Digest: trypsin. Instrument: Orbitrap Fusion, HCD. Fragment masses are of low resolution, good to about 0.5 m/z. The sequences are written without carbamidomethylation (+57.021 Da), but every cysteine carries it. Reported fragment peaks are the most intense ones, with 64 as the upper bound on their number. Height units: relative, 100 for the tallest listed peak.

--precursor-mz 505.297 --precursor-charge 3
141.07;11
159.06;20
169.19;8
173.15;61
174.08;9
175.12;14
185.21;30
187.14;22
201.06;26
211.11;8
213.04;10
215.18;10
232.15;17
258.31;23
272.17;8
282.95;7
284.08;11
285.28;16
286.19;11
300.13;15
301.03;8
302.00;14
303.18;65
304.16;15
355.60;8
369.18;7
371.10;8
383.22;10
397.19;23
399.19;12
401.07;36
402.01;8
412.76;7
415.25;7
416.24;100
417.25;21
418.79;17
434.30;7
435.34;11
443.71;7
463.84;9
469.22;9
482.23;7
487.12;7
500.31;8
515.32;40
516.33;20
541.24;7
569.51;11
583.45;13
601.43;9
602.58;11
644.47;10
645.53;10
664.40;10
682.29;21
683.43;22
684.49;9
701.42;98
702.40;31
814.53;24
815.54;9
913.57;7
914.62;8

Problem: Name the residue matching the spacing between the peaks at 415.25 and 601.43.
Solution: The interval measures 186.18 and matches tryptophan (W), residue mass 186.08.

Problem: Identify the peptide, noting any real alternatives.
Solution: SLTLWVIGEVLAGR, confident, 99%

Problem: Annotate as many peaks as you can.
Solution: y1 175.12; y2 232.15; y3 303.18; y4 416.24; y5 515.32; y5^2+ 258.31; y6 644.47; y7 701.42; y8 814.53; y9 913.57; b2 201.06; b4 415.25; b5 601.43; b9^2+ 500.31; a2 173.15; Imm-W 159.06; y4 isotope 417.25; y7 isotope 702.40; y8 isotope 815.54

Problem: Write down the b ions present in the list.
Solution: b2, b4, b5 and b9.